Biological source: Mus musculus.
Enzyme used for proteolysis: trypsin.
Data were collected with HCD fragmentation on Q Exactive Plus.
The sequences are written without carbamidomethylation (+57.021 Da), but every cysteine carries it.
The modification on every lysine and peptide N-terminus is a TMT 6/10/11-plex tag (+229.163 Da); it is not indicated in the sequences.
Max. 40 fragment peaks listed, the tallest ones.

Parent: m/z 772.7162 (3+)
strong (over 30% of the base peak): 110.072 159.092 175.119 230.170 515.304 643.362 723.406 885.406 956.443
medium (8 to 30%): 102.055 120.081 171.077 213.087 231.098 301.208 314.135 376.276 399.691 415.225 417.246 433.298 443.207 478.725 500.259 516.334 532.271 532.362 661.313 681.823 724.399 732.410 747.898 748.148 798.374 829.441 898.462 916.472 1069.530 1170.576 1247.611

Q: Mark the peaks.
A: 175.119 = y(1)+ +R | 417.246 = y(3)+ +IE | 532.271 = y(4)+ +D | 661.313 = y(5)+ +E | 798.374 = y(6)+ +H | 399.691 = y(6)++ | 885.406 = y(7)+ +S | 443.207 = y(7)++ | 956.443 = y(8)+ +A | 478.725 = y(8)++ | 1069.530 = y(9)+ +I | 1170.576 = y(10)+ +T | 301.208 = b(1)+ +A | 515.304 = b(3)+ +VD | 643.362 = b(4)+ +Q | 829.441 = b(5)+ +W | 916.472 = b(6)+ +S | 1247.611 = b(9)+ +TET | 898.462 = b(6)-H2O+ | 213.087 = internal TE-H2O | 231.098 = internal TE | 102.055 = imm(E) | 110.072 = imm(H) | 159.092 = imm(W) | 230.170 = cleaved tag

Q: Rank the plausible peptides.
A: AVDQWSTETIASHEDIER, confident